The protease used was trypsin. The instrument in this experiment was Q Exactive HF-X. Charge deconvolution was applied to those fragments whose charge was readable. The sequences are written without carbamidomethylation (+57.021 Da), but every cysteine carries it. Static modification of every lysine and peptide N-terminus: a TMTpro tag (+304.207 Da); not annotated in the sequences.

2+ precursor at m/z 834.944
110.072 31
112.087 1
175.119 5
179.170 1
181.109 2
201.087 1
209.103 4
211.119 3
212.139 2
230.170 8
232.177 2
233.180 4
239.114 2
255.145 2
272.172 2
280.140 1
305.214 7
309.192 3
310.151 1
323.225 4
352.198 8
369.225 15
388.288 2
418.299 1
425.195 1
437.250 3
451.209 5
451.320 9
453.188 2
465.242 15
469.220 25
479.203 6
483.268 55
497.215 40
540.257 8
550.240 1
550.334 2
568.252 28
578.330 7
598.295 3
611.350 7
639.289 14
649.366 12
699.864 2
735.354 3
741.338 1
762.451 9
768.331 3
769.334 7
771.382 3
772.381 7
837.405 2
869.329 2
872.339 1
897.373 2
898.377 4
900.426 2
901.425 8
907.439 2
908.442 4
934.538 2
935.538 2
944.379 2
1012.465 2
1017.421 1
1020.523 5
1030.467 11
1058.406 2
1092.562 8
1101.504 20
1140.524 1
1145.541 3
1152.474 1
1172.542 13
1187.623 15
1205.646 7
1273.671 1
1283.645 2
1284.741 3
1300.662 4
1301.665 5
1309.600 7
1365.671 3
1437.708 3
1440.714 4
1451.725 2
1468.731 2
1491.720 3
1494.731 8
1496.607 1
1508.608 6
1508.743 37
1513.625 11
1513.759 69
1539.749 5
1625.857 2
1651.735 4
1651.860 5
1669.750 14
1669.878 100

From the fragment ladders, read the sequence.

Precursor at m/z 834.944 and 2+, hence neutral mass 1667.873 Da.

y ladder, read from the C-terminal end, beginning with water plus a proton (19.018):
y1 175.119: +156.101 = R
y2 272.172: +97.053 = P
y3 369.225: +97.053 = P
y4 483.268: +114.043 = N
y5 598.295: +115.027 = D
y6 735.354: +137.059 = H
y8 907.439: +172.085 = a gap that may be A + T (this step gives no order)
y9 1020.523: +113.084 = L/I
Interval from the last y ion to the full peptide (MH+): 648.36 = an open gap

b fragments, read from the N-terminus, starting with one proton (1.007):
b1 465.242: +464.235 = C(+57.02) with the terminal +304.21
b2 578.330: +113.088 = L/I
b3 649.366: +71.036 = A
b4 762.451: +113.085 = L/I
b6 934.538: +172.087 = a gap that may be A + T (this step gives no order)
b 1300.662: +366.124 = an open gap
How far from the last b ion to MH+ minus water? 350.21 = an open gap

So far the sequence reads CLAL[172.087 Da]HDNPPR, with masses in place of the unread parts. Leu and Ile weigh the same, so both are written L.

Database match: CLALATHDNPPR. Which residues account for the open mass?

172.087 Da is AT, whose residues add up to 172.085.
Calculated mass 1667.874 Da; observed 1667.873 Da.

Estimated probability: 0.99
Assignments:
175.119  y1
272.172  y2
369.225  y3
483.268  y4
598.295  y5
735.354  y6
907.439  y8
1020.523  y9
465.242  b1
578.330  b2
649.366  b3
762.451  b4
934.538  b6
1300.662  b9
255.145  y2-NH3
352.198  y3-NH3
1187.623  y11-NH3
1283.645  b9-NH3
437.250  a1
550.334  a2
310.151  int ATH
110.072  immonium H
112.087  immonium R-NH3
305.214  tag ion
1301.665  b9+i